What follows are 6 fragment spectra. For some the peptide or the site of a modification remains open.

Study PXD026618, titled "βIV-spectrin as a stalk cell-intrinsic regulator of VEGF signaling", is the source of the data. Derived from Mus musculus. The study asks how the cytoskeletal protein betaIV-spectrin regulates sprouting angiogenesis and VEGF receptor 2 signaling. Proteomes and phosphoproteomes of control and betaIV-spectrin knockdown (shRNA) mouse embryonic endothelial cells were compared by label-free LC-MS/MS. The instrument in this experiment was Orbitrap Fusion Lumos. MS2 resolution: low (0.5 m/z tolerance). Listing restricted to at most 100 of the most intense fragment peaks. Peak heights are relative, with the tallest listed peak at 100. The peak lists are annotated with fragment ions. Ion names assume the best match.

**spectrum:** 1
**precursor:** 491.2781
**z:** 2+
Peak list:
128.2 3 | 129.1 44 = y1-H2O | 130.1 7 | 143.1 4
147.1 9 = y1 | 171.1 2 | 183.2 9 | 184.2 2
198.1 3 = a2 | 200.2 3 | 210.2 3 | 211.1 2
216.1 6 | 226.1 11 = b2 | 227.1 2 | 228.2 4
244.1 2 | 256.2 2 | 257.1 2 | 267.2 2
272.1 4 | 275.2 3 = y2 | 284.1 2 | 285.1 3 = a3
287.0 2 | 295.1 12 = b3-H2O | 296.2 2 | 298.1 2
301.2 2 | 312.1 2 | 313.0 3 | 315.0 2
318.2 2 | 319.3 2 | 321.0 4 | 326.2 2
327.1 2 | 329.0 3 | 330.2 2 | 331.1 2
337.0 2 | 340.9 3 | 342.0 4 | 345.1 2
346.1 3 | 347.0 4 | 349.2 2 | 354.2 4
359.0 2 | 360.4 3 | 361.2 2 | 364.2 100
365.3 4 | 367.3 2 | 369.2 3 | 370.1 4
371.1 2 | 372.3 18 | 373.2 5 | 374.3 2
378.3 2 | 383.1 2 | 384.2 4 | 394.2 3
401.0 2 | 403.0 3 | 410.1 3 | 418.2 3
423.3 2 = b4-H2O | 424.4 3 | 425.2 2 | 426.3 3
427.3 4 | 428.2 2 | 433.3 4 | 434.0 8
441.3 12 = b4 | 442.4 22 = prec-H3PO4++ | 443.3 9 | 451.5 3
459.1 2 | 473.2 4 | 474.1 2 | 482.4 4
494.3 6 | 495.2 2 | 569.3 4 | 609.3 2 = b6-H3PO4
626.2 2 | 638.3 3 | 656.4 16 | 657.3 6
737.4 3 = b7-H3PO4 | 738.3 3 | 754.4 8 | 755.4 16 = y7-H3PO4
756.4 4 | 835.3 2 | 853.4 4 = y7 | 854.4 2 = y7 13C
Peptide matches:
1. KPSKS(+79.97)VKK: probable, 95%
Error: -0.3 ppm
Matched intensity: 28%
Precursor neutral mass: 980.542 Da
Order not fixed by the main ion series: S3-K4, S5-V6

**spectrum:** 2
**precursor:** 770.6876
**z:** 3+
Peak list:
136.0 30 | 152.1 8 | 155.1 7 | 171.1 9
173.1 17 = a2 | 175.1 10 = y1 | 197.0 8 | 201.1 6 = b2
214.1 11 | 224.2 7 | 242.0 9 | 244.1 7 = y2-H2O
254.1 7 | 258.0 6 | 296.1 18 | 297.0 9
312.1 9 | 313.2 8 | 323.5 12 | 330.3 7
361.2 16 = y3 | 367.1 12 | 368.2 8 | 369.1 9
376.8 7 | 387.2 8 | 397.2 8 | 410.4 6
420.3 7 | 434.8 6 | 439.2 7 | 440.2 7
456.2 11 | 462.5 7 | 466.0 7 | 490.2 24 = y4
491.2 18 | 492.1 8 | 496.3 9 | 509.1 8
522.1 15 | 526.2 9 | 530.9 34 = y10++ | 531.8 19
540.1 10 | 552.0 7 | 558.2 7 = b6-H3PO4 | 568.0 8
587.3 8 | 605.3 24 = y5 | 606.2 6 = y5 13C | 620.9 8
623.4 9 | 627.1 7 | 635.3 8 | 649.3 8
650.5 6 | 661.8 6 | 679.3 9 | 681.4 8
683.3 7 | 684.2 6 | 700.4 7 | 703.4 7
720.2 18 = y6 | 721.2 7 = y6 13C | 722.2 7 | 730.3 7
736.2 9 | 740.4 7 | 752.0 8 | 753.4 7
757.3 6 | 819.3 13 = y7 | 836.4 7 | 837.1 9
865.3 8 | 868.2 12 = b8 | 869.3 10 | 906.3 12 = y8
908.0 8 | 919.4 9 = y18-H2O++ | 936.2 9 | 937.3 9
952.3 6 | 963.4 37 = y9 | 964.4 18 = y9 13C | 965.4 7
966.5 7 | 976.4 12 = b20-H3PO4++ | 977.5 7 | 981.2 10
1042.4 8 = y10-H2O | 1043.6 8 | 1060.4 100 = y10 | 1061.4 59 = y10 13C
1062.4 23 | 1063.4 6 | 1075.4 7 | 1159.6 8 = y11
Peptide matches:
1. SIS(+79.97)SSNPDLAVVPGSVDDEVSR: possible, 40%
2. SISSS(+79.97)NPDLAVVPGSVDDEVSR: unlikely, 30%
3. SISS(+79.97)SNPDLAVVPGSVDDEVSR: unlikely, 20%
4. S(+79.97)ISSSNPDLAVVPGSVDDEVSR: unlikely, 10%
Protein match: Dedicator of cytokinesis protein 6 (Dock6, Q8VDR9)
Precursor neutral mass: 2309.041 Da

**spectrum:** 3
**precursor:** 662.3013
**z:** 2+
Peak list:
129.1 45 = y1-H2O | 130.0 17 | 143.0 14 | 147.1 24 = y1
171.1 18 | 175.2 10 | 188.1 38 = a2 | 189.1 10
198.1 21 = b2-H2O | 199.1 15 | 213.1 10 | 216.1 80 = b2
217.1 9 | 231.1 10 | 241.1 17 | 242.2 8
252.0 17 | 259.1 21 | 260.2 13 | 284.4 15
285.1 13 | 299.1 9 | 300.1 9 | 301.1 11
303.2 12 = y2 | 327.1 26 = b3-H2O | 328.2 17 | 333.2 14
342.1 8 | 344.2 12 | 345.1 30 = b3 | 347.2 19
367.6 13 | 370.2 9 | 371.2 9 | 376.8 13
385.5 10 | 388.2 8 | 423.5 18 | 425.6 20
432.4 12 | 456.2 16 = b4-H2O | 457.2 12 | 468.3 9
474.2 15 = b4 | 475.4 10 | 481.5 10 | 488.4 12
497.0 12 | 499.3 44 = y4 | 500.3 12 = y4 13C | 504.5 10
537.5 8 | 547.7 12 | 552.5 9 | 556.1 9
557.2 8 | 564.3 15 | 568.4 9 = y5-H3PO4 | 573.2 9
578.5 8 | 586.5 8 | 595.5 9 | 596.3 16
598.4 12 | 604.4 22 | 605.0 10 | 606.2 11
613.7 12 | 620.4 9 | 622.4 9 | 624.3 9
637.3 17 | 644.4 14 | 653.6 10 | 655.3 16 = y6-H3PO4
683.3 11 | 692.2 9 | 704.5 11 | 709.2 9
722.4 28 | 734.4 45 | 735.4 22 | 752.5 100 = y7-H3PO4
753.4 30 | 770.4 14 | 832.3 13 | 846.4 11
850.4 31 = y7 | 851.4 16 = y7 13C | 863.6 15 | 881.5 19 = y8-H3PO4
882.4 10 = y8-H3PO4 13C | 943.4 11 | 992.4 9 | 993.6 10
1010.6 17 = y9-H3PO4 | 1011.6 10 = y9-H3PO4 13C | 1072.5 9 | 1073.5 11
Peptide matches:
1. NTEEPSS(+79.97)PVRK: probable, 85%
2. NTEEPS(+79.97)SPVRK: unlikely, 15%
Error: +1.0 ppm
Matched intensity: 37%
Protein match: Zinc finger CCCH domain-containing protein 13 (Zc3h13, E9Q784)
Precursor neutral mass: 1322.588 Da
Order not fixed by the main ion series: N1-T2, P5-S7, P8-V9

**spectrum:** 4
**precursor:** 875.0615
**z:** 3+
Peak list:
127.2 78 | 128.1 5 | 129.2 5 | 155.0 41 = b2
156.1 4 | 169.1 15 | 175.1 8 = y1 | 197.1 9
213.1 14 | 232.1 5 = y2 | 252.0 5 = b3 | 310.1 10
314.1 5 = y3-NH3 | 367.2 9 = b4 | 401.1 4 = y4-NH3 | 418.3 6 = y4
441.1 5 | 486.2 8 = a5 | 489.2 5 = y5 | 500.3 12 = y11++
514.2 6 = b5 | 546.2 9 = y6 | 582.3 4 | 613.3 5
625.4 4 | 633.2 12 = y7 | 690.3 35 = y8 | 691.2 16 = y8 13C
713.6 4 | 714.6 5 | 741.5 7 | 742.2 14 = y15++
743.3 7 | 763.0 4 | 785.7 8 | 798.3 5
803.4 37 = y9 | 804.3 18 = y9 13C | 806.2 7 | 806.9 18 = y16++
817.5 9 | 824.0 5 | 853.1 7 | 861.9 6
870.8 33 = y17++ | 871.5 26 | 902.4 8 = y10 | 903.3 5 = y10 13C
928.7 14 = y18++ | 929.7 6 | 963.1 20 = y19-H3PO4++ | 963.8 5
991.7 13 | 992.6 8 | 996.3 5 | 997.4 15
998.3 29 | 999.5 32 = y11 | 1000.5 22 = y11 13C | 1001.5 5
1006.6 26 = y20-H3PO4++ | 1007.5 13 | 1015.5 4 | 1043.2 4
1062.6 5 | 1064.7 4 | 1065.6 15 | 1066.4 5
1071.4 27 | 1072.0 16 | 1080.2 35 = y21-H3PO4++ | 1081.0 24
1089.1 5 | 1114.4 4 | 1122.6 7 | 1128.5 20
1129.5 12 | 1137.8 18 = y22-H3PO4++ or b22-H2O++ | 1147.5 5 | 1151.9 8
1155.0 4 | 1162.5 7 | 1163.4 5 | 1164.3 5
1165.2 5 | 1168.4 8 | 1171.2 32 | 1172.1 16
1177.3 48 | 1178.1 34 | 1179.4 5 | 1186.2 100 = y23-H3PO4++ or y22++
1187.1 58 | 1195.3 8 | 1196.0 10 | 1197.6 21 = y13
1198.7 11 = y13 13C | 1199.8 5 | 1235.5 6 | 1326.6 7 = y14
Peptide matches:
1. GPPDFSS(+79.97)DEEREPTPVLGSGASVGR: likely, 80%
2. GPPDFS(+79.97)SDEEREPTPVLGSGASVGR: unlikely, 20%
Protein match: Lamina-associated polypeptide 2, isoforms alpha/zeta (Tmpo, Q61033)
Precursor neutral mass: 2622.163 Da

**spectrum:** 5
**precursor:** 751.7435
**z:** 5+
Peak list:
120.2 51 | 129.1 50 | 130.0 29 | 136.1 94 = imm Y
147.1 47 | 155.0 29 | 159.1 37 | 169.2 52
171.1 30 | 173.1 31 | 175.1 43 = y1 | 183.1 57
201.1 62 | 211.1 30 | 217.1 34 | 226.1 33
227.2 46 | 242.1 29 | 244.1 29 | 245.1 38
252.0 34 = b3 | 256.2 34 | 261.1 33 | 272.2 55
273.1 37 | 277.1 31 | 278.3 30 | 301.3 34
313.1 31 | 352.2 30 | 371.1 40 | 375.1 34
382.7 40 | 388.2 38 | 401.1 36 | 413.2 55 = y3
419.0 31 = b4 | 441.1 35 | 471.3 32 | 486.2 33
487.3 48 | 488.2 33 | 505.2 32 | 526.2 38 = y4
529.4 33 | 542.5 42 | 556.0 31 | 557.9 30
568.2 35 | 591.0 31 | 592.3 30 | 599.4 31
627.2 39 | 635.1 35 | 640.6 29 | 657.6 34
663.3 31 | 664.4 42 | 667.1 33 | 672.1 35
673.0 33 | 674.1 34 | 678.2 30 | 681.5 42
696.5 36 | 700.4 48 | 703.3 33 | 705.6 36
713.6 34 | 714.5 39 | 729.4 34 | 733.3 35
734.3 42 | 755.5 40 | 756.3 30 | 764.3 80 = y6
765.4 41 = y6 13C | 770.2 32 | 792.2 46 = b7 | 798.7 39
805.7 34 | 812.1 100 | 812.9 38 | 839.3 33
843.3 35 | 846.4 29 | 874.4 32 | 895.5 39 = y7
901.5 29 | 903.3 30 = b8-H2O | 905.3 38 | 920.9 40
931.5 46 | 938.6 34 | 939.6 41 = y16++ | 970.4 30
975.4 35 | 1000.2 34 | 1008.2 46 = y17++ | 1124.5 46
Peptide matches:
1. GGHS(+79.97)DEEEDEGVPASYHTVSLQLLDLMHTLHTR selected as M+1: confident, 98%
Matched intensity: 16%
Precursor neutral mass: 3753.681 Da (M+1 peak)
Order not fixed by the main ion series: G1-H3, D5-E7, E8-Y16, T18-L26, H28-T29, H31-T32

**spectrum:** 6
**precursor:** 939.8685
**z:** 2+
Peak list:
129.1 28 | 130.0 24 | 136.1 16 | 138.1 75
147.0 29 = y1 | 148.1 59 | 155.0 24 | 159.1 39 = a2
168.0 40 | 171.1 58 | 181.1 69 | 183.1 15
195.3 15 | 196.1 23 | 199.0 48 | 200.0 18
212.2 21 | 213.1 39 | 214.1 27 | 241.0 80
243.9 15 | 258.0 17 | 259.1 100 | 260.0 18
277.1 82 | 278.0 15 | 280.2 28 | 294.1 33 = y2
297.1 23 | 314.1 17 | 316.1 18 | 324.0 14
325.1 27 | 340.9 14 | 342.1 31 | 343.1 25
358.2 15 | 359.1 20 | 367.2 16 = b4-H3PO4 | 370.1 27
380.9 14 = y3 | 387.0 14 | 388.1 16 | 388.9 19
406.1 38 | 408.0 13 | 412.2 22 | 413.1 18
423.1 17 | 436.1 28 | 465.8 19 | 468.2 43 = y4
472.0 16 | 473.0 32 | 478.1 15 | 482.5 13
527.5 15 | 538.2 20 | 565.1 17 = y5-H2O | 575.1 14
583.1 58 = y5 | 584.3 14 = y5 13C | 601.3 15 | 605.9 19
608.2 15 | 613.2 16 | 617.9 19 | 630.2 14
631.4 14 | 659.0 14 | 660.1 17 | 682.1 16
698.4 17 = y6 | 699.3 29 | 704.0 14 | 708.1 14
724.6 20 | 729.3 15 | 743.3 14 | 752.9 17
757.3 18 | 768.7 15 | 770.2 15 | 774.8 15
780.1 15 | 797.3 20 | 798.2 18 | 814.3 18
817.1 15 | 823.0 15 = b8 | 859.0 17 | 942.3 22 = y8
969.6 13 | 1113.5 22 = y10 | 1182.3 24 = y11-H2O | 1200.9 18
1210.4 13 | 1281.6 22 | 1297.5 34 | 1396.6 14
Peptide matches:
1. SVPT(+79.97)VDSGNEDDDSSFK: possible, 40%
2. SVPTVDS(+79.97)GNEDDDSSFK: unlikely, 35%
3. S(+79.97)VPTVDSGNEDDDSSFK: unlikely, 20%
Protein match: Eukaryotic translation initiation factor 5B (Eif5b, Q05D44)
Precursor neutral mass: 1877.722 Da